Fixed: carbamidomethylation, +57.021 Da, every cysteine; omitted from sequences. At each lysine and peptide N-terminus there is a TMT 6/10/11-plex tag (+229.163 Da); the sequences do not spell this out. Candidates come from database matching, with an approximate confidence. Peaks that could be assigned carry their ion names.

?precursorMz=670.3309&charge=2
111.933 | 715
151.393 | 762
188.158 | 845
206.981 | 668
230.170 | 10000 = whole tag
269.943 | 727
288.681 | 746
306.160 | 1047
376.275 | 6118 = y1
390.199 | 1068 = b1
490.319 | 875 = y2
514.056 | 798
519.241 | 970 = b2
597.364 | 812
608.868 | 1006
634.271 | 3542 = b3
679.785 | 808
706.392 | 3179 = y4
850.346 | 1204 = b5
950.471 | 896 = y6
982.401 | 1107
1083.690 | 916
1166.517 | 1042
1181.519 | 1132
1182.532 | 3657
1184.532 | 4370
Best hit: CEDSENK
Estimated probability: 0.98
Modified residues: only the fixed ones; Formula: C48[13C]8H92N12[15N]2O21S; Theoretical neutral mass: 1338.6491 Da; Mass error: -1.4 ppm; Backbone bonds with an ion: 5 of 6; Source protein: Protein angel homolog 2 (ANGEL2, Q5VTE6); Protein's organism: Homo sapiens; Precursor neutral mass: 1338.647 Da

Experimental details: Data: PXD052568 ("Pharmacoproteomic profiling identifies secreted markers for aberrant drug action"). The sample analysed here came from Homo sapiens. Experimental condition: strain: HepaRG. Proteins were digested with trypsin.